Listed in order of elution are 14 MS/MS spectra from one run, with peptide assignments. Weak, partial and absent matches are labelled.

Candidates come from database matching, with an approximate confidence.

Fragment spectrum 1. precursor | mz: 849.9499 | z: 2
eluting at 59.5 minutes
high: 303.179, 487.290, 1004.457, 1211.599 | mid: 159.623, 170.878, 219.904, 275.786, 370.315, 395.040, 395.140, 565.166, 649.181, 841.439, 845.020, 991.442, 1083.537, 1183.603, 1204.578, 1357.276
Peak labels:
- y(5), 487.290
- b(10), 1083.537
- b(11) +Q, 1211.599
- a(11), 1183.603
Leading candidate: DDVERGQVLAQPGSVK isolated at M+1 (prob. 0.60)

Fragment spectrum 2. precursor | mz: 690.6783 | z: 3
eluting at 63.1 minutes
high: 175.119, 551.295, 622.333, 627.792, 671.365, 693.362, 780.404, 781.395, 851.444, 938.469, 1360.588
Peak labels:
- y(1) +R, 175.119
- y(5), 551.295
- y(6) +A, 622.333
- y(7) +A, 693.362
- y(8) +S, 780.404
- y(9) +A, 851.444
- y(10) +S, 938.469
- b(6), 671.365
Leading candidate: RAVIC[+57.0215]ASTGNTSASAAAYAAR isolated at M+1 (prob. 0.90)
Order taken from the database: R1-A6, S7-T11, A17-A20

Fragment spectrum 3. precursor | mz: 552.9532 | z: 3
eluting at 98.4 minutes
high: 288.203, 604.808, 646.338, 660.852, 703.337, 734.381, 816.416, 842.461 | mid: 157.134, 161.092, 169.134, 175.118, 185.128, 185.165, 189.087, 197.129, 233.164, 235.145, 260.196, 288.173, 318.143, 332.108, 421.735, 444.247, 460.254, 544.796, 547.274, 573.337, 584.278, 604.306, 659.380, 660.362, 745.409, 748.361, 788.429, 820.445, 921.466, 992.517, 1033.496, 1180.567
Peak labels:
- y(1) +R, 175.118
- y(2) +L, 288.203
- y(4) +GD, 460.254
- y(5) +I, 573.337
- y(10) 2+, 604.306
- y(11) 2+ +I, 660.852
- y(12) 2+ +F, 734.381
- b(2) +ST, 189.087
- b(3)-H2O, 318.143
- a(2), 161.092
- y(10) 2+ M+1, 604.808
Leading candidate: STFIYRDAEIGDLR isolated at M+1 (prob. 0.99)
Order taken from the database: S1-T2, Y5-E9, G11-D12

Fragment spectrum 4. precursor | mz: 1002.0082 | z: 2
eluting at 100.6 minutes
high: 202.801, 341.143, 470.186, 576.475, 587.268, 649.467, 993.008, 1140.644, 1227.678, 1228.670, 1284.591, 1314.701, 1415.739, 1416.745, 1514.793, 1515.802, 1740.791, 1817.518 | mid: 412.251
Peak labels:
- y(10), 1140.644
- y(11) +S, 1227.678
- y(12) +S, 1314.701
- y(13) +T, 1415.739
- y(14) +V, 1514.793
- b(6), 587.268
- b(4)-H2O, 341.143
- b(5)-H2O, 470.186
- parent-NH3 2+, 993.008
- y(13) M+1, 1416.745
- y(14) M+1, 1515.802
Leading candidate: ETGAEVTSSPADLINKVDR isolated at M+1 (prob. 0.90)
Order taken from the database: E1-E5, P10-R19

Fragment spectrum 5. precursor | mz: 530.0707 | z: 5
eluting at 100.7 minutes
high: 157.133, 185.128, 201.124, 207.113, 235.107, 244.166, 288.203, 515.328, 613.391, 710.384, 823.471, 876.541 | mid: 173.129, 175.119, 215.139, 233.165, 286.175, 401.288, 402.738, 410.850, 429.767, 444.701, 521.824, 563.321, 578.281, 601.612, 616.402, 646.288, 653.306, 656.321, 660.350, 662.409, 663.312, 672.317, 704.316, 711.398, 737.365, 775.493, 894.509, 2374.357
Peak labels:
- y(1) +R, 175.119
- y(2) +I, 288.203
- y(3) +I, 401.288
- y(5) +GG, 515.328
- b(6), 704.316
- b(8) 2+ +PS, 444.701
- b(16) 3+, 601.612
- a(2), 201.124
Leading candidate: VESHNHPSYIEPFHGAATGVGGIIR isolated at M+1 (prob. 0.90)
Order taken from the database: V1-H6, P7-S8, Y9-A16, A17-V20

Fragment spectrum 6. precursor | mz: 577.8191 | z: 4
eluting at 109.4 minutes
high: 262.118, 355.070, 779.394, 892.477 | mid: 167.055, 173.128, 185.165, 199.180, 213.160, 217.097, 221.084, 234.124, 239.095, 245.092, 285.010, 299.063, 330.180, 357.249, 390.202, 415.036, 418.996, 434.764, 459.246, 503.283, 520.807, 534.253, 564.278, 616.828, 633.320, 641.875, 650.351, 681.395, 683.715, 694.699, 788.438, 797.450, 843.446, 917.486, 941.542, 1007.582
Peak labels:
- y(6), 534.253
- y(7) +V, 633.320
- b(12) 2+, 681.395
- b(14) 2+ +VD, 788.438
Leading candidate: VVRVPVKDPEELVDVVGTGGDK isolated at M+1 (prob. 0.60)

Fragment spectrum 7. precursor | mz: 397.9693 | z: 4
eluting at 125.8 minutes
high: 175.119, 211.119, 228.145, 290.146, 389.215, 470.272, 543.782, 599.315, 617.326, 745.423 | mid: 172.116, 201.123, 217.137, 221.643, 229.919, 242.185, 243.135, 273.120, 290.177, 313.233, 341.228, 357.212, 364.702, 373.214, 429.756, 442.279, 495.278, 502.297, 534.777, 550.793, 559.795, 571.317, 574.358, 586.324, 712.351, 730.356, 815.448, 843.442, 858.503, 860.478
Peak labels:
- y(1) +R, 175.119
- y(2) +D, 290.146
- y(3) +V, 389.215
- y(4) +I, 502.297
- y(5) +D, 617.326
- y(6) +K, 745.423
- y(6) 2+, 373.214
- y(7) +I, 858.503
- y(7) 2+, 429.756
- y(8) 2+ +M, 495.278
- y(9) 2+ +E, 559.795
- b(2) +AR, 228.145
- b(3) +L, 341.228
- b(4) +E, 470.272
- b(5) +E, 599.315
- b(6) +M, 730.356
- b(7) +I, 843.442
- b(9) 2+ +KD, 543.782
- y(2)-NH3, 273.120
- y(6)-NH3 2+, 364.702
- y(9)-H2O 2+, 550.793
- b(2)-NH3, 211.119
- b(6)-H2O, 712.351
- b(9)-H2O 2+, 534.777
- a(3), 313.233
- a(4), 442.279
- a(5), 571.317
- a(7), 815.448
- internal-IK, 242.185
- internal-LE, 243.135
- internal-IKD, 357.212
Leading candidate: ARLEEMIKDIVDR isolated at M+1 (prob. 0.99)
Order taken from the database: A1-R2

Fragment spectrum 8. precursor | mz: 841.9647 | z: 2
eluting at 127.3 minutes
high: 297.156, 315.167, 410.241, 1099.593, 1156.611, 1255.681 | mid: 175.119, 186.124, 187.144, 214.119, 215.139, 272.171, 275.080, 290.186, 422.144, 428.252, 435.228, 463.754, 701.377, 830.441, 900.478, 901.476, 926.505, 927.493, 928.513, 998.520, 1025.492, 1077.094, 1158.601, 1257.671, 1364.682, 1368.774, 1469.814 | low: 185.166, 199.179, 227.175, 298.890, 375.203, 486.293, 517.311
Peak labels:
- y(1) +R, 175.119
- y(2) +P, 272.171
- y(6), 701.377
- y(10), 1099.593
- y(11) +G, 1156.611
- y(12) +V, 1255.681
- y(13) +I, 1368.774
- y(14) +T, 1469.814
- b(2) +[+57.0215]-GV, 214.119
- b(3) +T, 315.167
- b(4) +I, 428.252
- b(3)-H2O, 297.156
- b(4)-H2O, 410.241
- a(2), 186.124
- internal-TI-CO, 187.144
- internal-TI, 215.139
Leading candidate: [+57.0215]-GVTIVGPTSLGC[+57.0215]IVPR (prob. 0.65)

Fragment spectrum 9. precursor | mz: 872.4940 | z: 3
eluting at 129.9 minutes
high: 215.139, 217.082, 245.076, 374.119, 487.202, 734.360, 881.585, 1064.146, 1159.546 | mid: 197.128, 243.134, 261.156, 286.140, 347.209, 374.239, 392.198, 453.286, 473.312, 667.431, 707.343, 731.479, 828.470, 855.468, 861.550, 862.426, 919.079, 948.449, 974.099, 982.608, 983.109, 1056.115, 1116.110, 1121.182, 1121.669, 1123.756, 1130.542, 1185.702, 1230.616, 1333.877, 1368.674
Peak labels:
- y(2) +NK, 261.156
- y(3) +I, 374.239
- y(4) +V, 473.312
- y(8), 881.585
- y(12) 2+, 667.431
- y(13) 2+ +K, 731.479
- y(15) 2+ +FI, 861.550
- y(17) 2+ +QN, 982.608
- y(18) 2+ +Y, 1064.146
- b(2) +DE, 245.076
- b(3) +E, 374.119
- b(4) +I, 487.202
- y(17)-NH3 2+, 974.099
- a(2), 217.082
- internal-PV, 197.128
- internal-EI-CO, 215.139
- internal-EI, 243.134
- y(17) 2+ M+1, 983.109
Leading candidate: DEEIYQNFIKPLNKPVIVVINK isolated at M+2 (prob. 0.98)
Order taken from the database: D1-E2, Q6-N7, F8-I9, P11-K14, P15-V18, N21-K22

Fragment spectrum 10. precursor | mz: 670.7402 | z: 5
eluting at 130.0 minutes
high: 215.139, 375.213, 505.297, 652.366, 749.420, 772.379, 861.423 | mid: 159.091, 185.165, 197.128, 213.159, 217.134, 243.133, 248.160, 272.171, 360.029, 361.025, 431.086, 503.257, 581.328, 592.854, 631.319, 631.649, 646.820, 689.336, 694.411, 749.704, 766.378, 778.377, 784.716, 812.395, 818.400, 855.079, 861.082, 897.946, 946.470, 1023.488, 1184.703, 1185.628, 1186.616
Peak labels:
- y(2) +TK, 248.160
- y(5) +GSI, 505.297
- y(6) +F, 652.366
- y(7) +P, 749.420
- y(7) 2+, 375.213
- b(2) +EI, 243.133
- b(5)-H2O, 581.328
- b(6)-H2O, 694.411
- b(17)-H2O 2+, 1023.488
- a(2), 215.139
- internal-IV-CO, 185.165
- internal-IV, 213.159
Leading candidate: EIVKELEEENDERAIEHVTSFTPFGSITK isolated at M+2 (prob. 0.60)

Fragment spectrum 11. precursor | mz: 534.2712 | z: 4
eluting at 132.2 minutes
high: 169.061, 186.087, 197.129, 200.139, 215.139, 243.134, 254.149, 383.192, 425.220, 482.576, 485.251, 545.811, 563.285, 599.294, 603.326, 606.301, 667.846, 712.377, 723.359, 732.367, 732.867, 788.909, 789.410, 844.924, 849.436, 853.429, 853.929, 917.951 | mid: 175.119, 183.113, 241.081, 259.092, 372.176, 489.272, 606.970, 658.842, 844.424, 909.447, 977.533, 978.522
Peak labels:
- y(1) +R, 175.119
- y(3) +FY, 485.251
- y(4) +N, 599.294
- y(5) +I, 712.377
- y(6) +H, 849.436
- y(6) 2+, 425.220
- y(7) +K, 977.533
- y(7) 2+, 489.272
- y(8) 2+ +L, 545.811
- y(9) 2+ +D, 603.326
- y(10) 2+ +E, 667.846
- y(11) 2+ +E, 732.367
- y(12) 2+ +L, 788.909
- y(13) 2+ +E, 853.429
- y(14) 2+ +E, 917.951
- b(2) +AN, 186.087
- y(10)-H2O 2+, 658.842
- y(11)-H2O 2+, 723.359
- y(13)-H2O 2+, 844.424
- y(13)-NH3 2+, 844.924
- y(14)-NH3 2+, 909.447
- b(2)-NH3, 169.061
- internal-LE-CO, 215.139
- internal-EE-H2O, 241.081
- internal-LE, 243.134
- internal-EE, 259.092
- internal-LEE, 372.176
- y(11) 2+ M+1, 732.867
- y(12) 2+ M+1, 789.410
- y(13) 2+ M+1, 853.929
Leading candidate: ANLEELEEDLKHINFYR isolated at M+1 (prob. 0.99)
Order taken from the database: A1-N2, F15-Y16

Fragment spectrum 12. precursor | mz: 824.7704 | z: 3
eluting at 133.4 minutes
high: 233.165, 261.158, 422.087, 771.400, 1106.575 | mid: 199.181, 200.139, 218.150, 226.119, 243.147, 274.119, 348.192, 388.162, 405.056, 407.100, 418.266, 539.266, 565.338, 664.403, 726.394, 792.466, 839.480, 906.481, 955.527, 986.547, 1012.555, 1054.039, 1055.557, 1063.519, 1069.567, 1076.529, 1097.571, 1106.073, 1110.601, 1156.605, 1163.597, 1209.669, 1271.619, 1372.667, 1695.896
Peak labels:
- y(2) +AK, 218.150
- y(4) +SL, 418.266
- y(5) +F, 565.338
- y(6) +V, 664.403
- y(7) +Q, 792.466
- y(8) +Y, 955.527
- y(9) +G, 1012.555
- y(10) +G, 1069.567
- y(11) +S, 1156.605
- y(12) +D, 1271.619
- y(13) +T, 1372.667
- y(16) +PIL, 1695.896
- y(20) 2+, 1106.073
- b(2) +FI, 261.158
- b(3) +S, 348.192
- b(8), 986.547
- y(2)-H2O, 200.139
- y(19)-NH3 2+, 1054.039
- y(20)-NH3 2+, 1097.571
- b(2)-H2O, 243.147
- a(2), 233.165
- internal-SW, 274.119
- internal-SWN, 388.162
- y(20) 2+ M+1, 1106.575
Leading candidate: FISWNKPILTDSGGYQVFSLAK isolated at M+1 (prob. 0.99)
Order taken from the database: F1-I2, W4-K6, P7-I8, S19-L20, A21-K22

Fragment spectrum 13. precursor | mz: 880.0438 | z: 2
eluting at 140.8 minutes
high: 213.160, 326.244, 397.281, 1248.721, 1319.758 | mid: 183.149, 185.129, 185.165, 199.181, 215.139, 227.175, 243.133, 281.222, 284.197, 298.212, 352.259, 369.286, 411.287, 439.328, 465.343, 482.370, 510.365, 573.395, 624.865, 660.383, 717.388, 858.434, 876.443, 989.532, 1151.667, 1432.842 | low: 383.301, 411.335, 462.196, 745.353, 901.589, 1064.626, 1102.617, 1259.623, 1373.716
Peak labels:
- y(5), 573.395
- y(9), 1064.626
- y(10) +S, 1151.667
- y(11) +P, 1248.721
- y(11) 2+, 624.865
- y(12) +A, 1319.758
- y(12) 2+, 660.383
- y(13) +L, 1432.842
- b(2) +LV, 213.160
- b(3) +L, 326.244
- b(4) +L, 439.328
- b(5) +A, 510.365
- a(2), 185.165
- a(4), 411.335
- a(5), 482.370
- internal-LA, 185.129
- internal-LL-CO, 199.181
- internal-TL, 215.139
- internal-LL, 227.175
- internal-LLA, 298.212
- internal-VLLA, 397.281
- internal-PSYN, 462.196
Leading candidate: LVLLAPSYNTLSLIIK isolated at M+1 (prob. 0.99)
Order taken from the database: L1-V2, Y8-L11, S12-K16

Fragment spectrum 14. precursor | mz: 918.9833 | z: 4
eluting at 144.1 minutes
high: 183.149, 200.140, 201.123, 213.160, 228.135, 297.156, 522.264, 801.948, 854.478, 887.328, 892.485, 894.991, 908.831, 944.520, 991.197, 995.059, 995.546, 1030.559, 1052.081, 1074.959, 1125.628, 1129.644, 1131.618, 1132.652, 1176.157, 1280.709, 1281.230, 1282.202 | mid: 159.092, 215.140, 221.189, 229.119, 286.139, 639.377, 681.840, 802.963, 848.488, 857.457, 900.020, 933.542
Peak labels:
- y(4), 522.264
- y(14) 2+, 801.948
- y(15) 2+ +W, 894.991
- y(16) 2+ +V, 944.520
- y(17) 2+ +T, 995.059
- y(22) 2+, 1280.709
- b(2) +NL, 228.135
- b(3)-H2O, 297.156
- a(2), 200.140
- Imm-W, 159.092
Leading candidate: NLSFEEAASYPLTFLTVWNALVDKAQIKPYSR isolated at M+1 (prob. 0.60)

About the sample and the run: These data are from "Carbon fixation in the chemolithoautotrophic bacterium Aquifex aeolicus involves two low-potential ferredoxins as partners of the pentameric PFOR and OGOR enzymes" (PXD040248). Sampled organism(s): Aquifex aeolicus. Sample details: strain: VF5; material: cells; medium: SME mineral medium with H2/CO2 and thiosulfate; time: late exponential phase; extract: soluble fraction. Cleavage enzyme: trypsin. The measurements used Q Exactive as the mass spectrometer and HCD for fragmentation.